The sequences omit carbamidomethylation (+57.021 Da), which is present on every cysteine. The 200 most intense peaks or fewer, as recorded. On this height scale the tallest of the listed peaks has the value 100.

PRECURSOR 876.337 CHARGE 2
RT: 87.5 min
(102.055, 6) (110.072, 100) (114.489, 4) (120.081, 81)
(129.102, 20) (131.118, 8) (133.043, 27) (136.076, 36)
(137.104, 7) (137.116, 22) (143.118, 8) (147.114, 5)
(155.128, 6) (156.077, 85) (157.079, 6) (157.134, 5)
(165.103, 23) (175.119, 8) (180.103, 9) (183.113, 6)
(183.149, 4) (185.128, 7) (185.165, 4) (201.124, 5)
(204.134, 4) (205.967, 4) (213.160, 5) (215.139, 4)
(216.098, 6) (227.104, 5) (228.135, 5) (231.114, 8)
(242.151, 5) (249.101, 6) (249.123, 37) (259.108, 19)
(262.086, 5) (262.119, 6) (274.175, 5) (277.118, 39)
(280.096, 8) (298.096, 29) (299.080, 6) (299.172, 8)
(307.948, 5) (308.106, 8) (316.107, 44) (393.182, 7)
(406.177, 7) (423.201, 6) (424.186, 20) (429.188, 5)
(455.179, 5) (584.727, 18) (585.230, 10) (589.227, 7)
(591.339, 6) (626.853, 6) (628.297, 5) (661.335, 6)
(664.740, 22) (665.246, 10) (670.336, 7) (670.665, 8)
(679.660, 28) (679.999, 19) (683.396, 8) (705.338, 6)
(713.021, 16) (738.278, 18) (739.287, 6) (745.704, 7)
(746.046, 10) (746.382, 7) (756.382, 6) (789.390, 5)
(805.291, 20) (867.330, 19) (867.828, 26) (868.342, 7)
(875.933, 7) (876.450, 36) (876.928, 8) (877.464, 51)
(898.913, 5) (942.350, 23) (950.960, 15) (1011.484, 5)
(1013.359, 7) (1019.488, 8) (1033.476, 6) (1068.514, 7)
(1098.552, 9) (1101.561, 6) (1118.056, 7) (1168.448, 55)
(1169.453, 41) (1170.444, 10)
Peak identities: 156.077 -> y1 | 316.107 -> y2 | 429.188 -> y3 | 589.227 -> y4 | 805.291 -> y6 | 942.350 -> y7 | 1168.448 -> y9 | 584.727 -> y9 2+ | 664.740 -> y10 2+ | 738.278 -> y11 2+ | 277.118 -> b2 | 424.186 -> b3 | 298.096 -> y2-H2O | 259.108 -> b2-H2O | 406.177 -> b3-H2O | 102.055 -> a1 | 249.123 -> a2 | 867.330 -> parent-H2O 2+ | 867.828 -> parent-NH3 2+ | 227.104 -> int PE | 308.106 -> int FC | 110.072 -> imm H | 120.081 -> imm F | 133.043 -> imm C(cam) | 157.079 -> y1 13C | 585.230 -> y9 2+ 13C | 665.246 -> y10 2+ 13C | 1169.453 -> y9 13C
Putative peptide: EFFCPEHSECICH (high, 99%)
PTMs: only the fixed ones | Calculated monoisotopic mass: 1750.6538 Da | Share of listed intensity explained: 55% | Bonds covered: 9 of 12 | Source protein: E3 ubiquitin/ISG15 ligase TRIM25 (TRIM25, Q14258) | Residues: 165-177 | Residues whose order the peaks leave open: E1-F2, P5-E6, S8-E9

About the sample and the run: Origin (species): Homo sapiens. Experimental condition: material: formalin-fixed paraffin-embedded tumor tissue; clinical group: diffuse large B-cell lymphoma; mixed: patient tumor and super-SILAC cell line standard; extract: tryptic peptides, strong anion exchange fractionation. Precursor fragmentation: HCD.